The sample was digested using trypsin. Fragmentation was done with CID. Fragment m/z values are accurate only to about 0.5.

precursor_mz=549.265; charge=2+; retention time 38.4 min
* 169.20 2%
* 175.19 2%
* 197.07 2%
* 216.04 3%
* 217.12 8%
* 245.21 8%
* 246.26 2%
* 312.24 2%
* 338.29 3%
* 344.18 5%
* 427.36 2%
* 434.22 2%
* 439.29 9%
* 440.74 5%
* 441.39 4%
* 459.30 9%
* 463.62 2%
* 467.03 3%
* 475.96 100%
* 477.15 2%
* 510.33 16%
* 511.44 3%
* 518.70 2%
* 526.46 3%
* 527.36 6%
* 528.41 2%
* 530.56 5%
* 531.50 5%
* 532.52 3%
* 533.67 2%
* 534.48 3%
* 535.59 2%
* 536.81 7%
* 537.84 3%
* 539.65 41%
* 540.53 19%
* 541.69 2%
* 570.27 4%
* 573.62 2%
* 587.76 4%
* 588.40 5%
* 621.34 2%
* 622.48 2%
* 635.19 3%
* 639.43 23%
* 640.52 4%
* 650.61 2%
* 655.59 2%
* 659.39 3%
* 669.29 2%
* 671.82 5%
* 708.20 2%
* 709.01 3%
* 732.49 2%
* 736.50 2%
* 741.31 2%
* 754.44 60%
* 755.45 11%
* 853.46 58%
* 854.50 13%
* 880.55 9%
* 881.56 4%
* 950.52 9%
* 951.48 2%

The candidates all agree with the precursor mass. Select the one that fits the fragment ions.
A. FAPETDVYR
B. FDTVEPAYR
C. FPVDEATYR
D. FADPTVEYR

C, namely FPVDEATYR. Tally of matched b and y ions: 4 for A, 6 for B, 15 for C and 6 for D.

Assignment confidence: confident, 99%
Fragment assignments: 175.19 is y1, 217.12 is a2, 245.21 is b2, 338.29 is y2, 344.18 is b3, 439.29 is y3, 441.39 is b4-H2O, 459.30 is b4, 475.96 is y8++, 510.33 is y4, 511.44 is y4 iso1, 570.27 is b5-H2O, 588.40 is b5, 621.34 is y5-H2O, 639.43 is y5, 640.52 is y5 iso1, 659.39 is b6, 754.44 is y6, 755.45 is y6 iso1, 853.46 is y7, 854.50 is y7 iso1, 950.52 is y8, 951.48 is y8 iso1